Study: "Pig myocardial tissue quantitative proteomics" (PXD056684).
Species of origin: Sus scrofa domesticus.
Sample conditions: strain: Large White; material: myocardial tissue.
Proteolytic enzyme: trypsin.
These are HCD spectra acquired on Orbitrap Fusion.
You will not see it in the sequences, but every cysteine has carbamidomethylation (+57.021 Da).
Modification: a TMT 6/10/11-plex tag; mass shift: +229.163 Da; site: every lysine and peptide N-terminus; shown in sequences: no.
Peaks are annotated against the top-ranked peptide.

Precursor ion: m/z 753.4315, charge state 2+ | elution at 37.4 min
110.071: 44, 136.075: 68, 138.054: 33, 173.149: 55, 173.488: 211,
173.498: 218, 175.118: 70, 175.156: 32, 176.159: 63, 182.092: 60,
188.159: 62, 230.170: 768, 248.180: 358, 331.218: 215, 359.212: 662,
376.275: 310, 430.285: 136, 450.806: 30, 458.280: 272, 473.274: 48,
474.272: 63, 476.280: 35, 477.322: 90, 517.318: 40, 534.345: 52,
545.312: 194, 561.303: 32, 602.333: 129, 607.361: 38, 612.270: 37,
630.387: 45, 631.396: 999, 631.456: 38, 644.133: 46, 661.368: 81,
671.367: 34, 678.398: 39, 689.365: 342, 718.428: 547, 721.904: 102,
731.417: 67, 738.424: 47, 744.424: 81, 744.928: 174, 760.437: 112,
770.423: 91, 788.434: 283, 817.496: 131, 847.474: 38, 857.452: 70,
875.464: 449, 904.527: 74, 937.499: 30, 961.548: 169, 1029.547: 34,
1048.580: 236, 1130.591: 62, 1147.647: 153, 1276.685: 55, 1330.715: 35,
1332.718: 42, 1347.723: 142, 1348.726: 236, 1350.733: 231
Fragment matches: 376.275 y1 +K, 477.322 y2 +T, 534.345 y3 +G, 631.396 y4 +P, 718.428 y5 +S, 817.496 y6 +V, 904.527 y7 +S, 961.548 y8 +G, 1048.580 y9 +S, 1147.647 y10 +V, 359.212 b1 +E, 458.280 b2 +V, 545.312 b3 +S, 602.333 b4 +G, 689.365 b5 +S, 788.434 b6 +V, 875.464 b7 +S, 1029.547 b9 +PG, 1130.591 b10 +T, 770.423 b6-H2O, 857.452 b7-H2O, 331.218 a1, 430.285 a2, 517.318 a3, 661.368 a5, 760.437 a6, 847.474 a7, 744.424 precursor-H2O(2+), 230.170 intact tag
Top candidate: EVSGSVSPGTK - 99%
Elemental formula: C59[13C]8H114N14[15N]2O22
Cleavages seen: 10 of 10
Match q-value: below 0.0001
Residues the ladder does not order: none